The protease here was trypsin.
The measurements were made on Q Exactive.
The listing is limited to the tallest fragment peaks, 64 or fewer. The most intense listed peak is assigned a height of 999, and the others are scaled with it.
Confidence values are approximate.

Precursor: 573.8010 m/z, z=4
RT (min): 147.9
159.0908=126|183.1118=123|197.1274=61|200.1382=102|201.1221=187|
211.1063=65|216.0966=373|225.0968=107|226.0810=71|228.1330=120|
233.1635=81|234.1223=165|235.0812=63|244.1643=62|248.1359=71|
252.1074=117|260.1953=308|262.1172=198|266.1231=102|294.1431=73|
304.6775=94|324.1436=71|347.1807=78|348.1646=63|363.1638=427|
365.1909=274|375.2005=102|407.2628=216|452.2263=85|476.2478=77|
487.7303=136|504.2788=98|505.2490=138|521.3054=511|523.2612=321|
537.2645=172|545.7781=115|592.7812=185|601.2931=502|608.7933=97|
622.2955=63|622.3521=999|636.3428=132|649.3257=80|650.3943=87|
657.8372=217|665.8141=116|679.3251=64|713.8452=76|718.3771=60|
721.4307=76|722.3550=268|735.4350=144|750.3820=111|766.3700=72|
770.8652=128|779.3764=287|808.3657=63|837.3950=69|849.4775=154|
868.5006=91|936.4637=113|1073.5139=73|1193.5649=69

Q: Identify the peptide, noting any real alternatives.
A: INHSALNWHQLENLTNFIK, 0.99

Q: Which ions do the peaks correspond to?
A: 159.0908 (imm W), 200.1382 (a2), 211.1063 (b2-NH3), 216.0966 (int TN), 225.0968 (int HS), 228.1330 (b2), 234.1223 (int NF-CO), 252.1074 (int NH), 260.1953 (y2), 262.1172 (int NF), 266.1231 (int HQ), 324.1436 (int WH), 347.1807 (b3-H2O), 348.1646 (b3-NH3), 363.1638 (int TNF), 365.1909 (b3), 375.2005 (int NFI), 407.2628 (y3), 452.2263 (b4), 476.2478 (int LTNF), 504.2788 (y4-NH3), 505.2490 (b5-H2O), 521.3054 (y4), 523.2612 (b5), 537.2645 (b9^2), 592.7812 (b10-NH3^2), 601.2931 (b10^2), 622.3521 (y5), 636.3428 (b6), 649.3257 (b11-NH3^2), 657.8372 (b11^2), 713.8452 (b12-NH3^2), 722.3550 (b12^2), 735.4350 (y6), 750.3820 (b7), 770.8652 (b13-NH3^2), 779.3764 (b13^2), 849.4775 (y7), 936.4637 (b8), 1073.5139 (b9)

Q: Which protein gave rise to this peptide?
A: Calponin (cnn2, A0A671UK19), residues 72 to 90.

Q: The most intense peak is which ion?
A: m/z 622.3521 is assigned as y5, that is, the last 5 residues (TNFIK), charge 1+.